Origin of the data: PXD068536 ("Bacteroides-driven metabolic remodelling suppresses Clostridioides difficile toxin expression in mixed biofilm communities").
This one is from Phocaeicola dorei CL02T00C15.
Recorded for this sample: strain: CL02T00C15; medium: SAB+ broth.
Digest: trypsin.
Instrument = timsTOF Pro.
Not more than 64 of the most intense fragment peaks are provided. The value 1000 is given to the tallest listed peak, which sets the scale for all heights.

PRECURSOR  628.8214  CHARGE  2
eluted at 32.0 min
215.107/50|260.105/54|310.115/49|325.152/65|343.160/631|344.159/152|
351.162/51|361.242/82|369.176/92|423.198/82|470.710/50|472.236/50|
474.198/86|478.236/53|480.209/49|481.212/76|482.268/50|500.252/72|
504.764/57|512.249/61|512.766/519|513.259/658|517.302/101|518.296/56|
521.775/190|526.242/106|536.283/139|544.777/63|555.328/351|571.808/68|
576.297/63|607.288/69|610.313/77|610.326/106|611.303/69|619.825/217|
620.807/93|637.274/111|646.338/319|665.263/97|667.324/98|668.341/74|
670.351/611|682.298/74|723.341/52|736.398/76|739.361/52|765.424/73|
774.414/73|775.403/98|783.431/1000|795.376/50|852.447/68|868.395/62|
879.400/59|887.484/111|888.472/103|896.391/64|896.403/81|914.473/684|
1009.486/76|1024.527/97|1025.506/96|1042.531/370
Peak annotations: 361.242 [y3], 555.328 [y5], 670.351 [y6], 783.431 [y7], 914.473 [y8], 1042.531 [y9], 521.775 [y9^2+], 215.107 [b2], 343.160 [b3], 474.198 [b4], 896.391 [b8], 1009.486 [b9], 765.424 [y7-H2O], 1024.527 [y9-H2O], 1025.506 [y9-NH3], 512.766 [y9-H2O^2+], 513.259 [y9-NH3^2+], 325.152 [b3-H2O], 868.395 [a8], 619.825 [precursor-H2O^2+], 260.105 [internal QM], 310.115 [internal DGH], 423.198 [internal LDGH]
Rank 1: DVQMLDGHITK (confidence 0.99)
Mods: none; Elemental formula: C53H89N15O18S; Mass error: +4.1 ppm; Backbone bonds with an ion: 7 of 10